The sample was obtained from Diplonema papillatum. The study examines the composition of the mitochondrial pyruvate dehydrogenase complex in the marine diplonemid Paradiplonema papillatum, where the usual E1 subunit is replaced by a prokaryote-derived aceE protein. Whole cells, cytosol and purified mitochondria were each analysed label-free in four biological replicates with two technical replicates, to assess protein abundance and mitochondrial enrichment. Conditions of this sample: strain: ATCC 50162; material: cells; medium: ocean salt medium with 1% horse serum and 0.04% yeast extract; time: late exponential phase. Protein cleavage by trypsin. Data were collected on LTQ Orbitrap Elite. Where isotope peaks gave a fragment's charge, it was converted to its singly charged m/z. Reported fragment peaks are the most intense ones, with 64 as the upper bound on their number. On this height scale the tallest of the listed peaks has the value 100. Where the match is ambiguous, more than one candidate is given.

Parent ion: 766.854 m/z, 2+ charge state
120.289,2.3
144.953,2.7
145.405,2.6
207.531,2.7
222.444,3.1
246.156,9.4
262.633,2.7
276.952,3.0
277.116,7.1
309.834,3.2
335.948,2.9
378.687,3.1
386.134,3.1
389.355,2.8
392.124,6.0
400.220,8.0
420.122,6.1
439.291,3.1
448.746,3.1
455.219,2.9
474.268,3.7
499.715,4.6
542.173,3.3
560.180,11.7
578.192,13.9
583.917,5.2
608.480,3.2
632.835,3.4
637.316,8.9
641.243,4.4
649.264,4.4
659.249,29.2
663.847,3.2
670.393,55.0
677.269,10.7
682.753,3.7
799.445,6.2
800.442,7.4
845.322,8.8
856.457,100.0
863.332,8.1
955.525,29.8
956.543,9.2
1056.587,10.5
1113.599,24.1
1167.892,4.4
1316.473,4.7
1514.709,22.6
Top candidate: GSDC(cam)GTVGEPVEVAR
Reliability: 0.99
Modified residues: carbamidomethylation on C4; Monoisotopic mass: 1531.6937 Da; Explained intensity: 76%; Bonds covered: 9 of 14; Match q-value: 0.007; Order taken from the database: G1-D3, P10-V11, E12-V13, A14-R15
Annotation: 246.156 (y2) | 392.124 (a4) | 400.220 (y7(2+)) | 420.122 (b4) | 455.219 (int EPVE) | 474.268 (y4) | 560.180 (b6-H2O) | 578.192 (b6) | 637.316 (y12(2+)) | 649.264 (a7) | 659.249 (b7-H2O) | 670.393 (y6) | 677.269 (b7) | 799.445 (y7) | 845.322 (b9-H2O) | 856.457 (y8) | 863.332 (b9) | 955.525 (y9) | 956.543 (y9+i) | 1056.587 (y10) | 1113.599 (y11)